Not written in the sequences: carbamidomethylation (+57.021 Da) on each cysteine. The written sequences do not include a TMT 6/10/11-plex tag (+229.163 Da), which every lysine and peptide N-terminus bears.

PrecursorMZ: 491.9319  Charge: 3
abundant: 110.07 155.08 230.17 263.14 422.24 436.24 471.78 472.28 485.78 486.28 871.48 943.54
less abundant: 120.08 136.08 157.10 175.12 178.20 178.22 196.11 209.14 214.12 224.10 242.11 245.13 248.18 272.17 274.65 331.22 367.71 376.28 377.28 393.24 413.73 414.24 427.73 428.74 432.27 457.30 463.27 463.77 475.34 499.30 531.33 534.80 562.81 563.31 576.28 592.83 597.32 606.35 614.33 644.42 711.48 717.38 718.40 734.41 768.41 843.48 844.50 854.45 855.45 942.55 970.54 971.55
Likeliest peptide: YRGQHVPGSPF
Assignment confidence: 0.99
Precursor mass error: +0.8 ppm | Bonds covered: 7 of 10 | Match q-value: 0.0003 | Protein: Filamin-C (Flnc, Q8VHX6) | Protein positions: 2293-2303 | Organism: Mus musculus | Peptide ends: one end was not made by the enzyme
Identified fragments: b5^2+ (436.24), y2 (263.14), imm(H) (110.07), intact tag (230.17), b6^2+ (485.78), b5 (871.48), a6 13C (943.54), a6 (942.55), b4-NH3 (717.38), internal-PGS (242.11), b4 (734.41), b5-NH3^2+ (427.73), y2-H2O (245.13), b4^2+ (367.71), a5 (843.48), internal-PGS-H2O (224.10), b8^2+ (562.81), imm(F) (120.08), b3 (606.35), b9-H2O^2+ (597.32), b5-NH3 (854.45), b1 (393.24), b6 (970.54), imm(Y) (136.08)

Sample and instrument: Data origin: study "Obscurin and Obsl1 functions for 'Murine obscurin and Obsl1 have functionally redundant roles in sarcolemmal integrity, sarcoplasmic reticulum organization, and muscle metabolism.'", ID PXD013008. The analysed material came from Mus musculus. Experimental condition: run type: fraction series; material: soleus muscle. Proteins were subjected to digestion with trypsin. Note that the data were acquired on LTQ Orbitrap Elite with HCD fragmentation.